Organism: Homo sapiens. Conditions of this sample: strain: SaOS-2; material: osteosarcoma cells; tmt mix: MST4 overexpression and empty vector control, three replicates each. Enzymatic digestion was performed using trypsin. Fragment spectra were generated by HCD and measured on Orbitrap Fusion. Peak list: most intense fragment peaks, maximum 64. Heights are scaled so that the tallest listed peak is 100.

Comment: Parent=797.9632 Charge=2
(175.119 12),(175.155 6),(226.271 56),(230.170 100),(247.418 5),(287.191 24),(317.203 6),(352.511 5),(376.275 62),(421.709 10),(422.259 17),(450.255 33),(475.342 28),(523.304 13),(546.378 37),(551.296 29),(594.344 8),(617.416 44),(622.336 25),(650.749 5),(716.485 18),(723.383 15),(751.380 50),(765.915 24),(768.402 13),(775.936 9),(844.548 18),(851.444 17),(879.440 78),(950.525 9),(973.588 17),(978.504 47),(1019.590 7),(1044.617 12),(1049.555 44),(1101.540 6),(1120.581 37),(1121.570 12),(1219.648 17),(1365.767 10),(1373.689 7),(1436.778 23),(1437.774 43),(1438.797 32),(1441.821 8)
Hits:
#1 [TMT6plex]-GYTAEQVAAVK[TMT6plex] (confidence 0.99)
Modifications: a TMT 6/10/11-plex tag on the N-terminus and a TMT 6/10/11-plex tag on K11
Chemical formula: C66[13C]8H121N15[15N]2O21
Bonds covered: 10 of 10
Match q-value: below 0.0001
Measured neutral mass: 1593.912 Da
Order not shown by the fragments: none
Assigned peaks: 230.170 = tag ion | 879.440 = b6+ | 376.275 = y1+ | 751.380 = b5+ | 978.504 = b7+ | 617.416 = y4+ | 1049.555 = b8+ | 546.378 = y3+ | 1120.581 = b9+ | 450.255 = b2+ | 551.296 = b3+ | 475.342 = y2+ | 622.336 = b4+ | 287.191 = b1+ | 716.485 = y5+ | 844.548 = y6+ | 973.588 = y7+ | 422.259 = a2+ | 1219.648 = b10+ | 851.444 = a6+ | 723.383 = a5+ | 523.304 = a3+ | 1044.617 = y8+ | 594.344 = a4+